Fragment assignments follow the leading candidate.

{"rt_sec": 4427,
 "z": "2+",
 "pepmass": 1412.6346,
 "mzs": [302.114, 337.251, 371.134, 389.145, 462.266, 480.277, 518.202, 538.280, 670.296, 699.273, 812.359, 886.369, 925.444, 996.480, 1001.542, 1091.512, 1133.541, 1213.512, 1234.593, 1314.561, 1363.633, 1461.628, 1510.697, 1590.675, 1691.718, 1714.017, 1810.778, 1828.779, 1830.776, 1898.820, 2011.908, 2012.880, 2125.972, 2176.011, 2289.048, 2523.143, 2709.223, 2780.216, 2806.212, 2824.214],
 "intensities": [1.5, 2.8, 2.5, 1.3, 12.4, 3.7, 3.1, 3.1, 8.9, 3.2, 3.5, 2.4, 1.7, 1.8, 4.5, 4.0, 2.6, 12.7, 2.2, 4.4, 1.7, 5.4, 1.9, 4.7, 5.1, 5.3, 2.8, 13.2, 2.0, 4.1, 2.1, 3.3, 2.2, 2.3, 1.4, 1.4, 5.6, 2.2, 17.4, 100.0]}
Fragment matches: {"670.296": "y5", "886.369": "y7", "1213.512": "y10", "1314.561": "y11", "1461.628": "y12", "1590.675": "y13", "1691.718": "y14", "1828.779": "y15", "2012.880": "y17", "2125.972": "y18", "2289.048": "y19", "2523.143": "y21", "2709.223": "y22", "302.114": "b2", "389.145": "b3", "699.273": "b5", "812.359": "b6", "925.444": "b7", "996.480": "b8", "1133.541": "b9", "1234.593": "b10", "1363.633": "b11", "1510.697": "b12", "1810.778": "y15-18", "371.134": "b3-18", "518.202": "b4-18"}
Match: DWSFYILAHTEFTPTETDTYAC[+57.0215]R [99%]
Error: +2.1 ppm
Intensity explained: 38%
Cleavages seen: 15 of 22
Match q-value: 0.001
From protein: Beta-2-microglobulin (B2m, P01887)
Residues: 79-101
Neutral mass: 2823.255 Da
Residues whose order the peaks leave open: P14-E16, T17-D18, T19-R23

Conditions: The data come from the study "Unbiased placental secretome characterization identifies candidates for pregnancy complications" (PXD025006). In terms of species, the sample is from Mus musculus. The protease here was trypsin. Data were collected on Q Exactive.